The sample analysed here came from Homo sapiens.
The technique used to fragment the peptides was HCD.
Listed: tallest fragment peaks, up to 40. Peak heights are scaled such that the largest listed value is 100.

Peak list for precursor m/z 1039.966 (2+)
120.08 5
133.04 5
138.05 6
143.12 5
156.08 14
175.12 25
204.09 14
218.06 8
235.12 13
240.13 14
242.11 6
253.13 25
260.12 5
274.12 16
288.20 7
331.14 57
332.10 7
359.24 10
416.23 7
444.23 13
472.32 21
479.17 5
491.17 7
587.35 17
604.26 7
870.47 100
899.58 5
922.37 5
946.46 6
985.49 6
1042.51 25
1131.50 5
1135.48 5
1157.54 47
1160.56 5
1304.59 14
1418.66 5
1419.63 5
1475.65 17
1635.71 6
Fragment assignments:
120.08 → Imm-F
133.04 → Imm-C(cam)
175.12 → y1
218.06 → int. C[Carbamidomethyl]G
274.12 → b2
288.20 → y2
331.14 → b3
332.10 → int. C[Carbamidomethyl]GN
359.24 → y3
416.23 → a4
444.23 → b4
472.32 → y4
479.17 → int. C[Carbamidomethyl]GNF
491.17 → int. C[Carbamidomethyl]GLC[Carbamidomethyl]
587.35 → y5
604.26 → b5
870.47 → y8
922.37 → b8
985.49 → y9
1042.51 → y10
1157.54 → y11
1304.59 → y12
1418.66 → y13
1475.65 → y14
1635.71 → y15
Match: LC[Carbamidomethyl]GLC[Carbamidomethyl]GNFN[Deamidated]GDPADDLALR - secure, 99%
Mods: carbamidomethylation on C2, carbamidomethylation on C5 and deamidation on N9; Chemical formula: C86H135N25O31S2; Share of listed intensity explained: 77%; Bond coverage: 15 of 18; Neutral mass: 2077.917 Da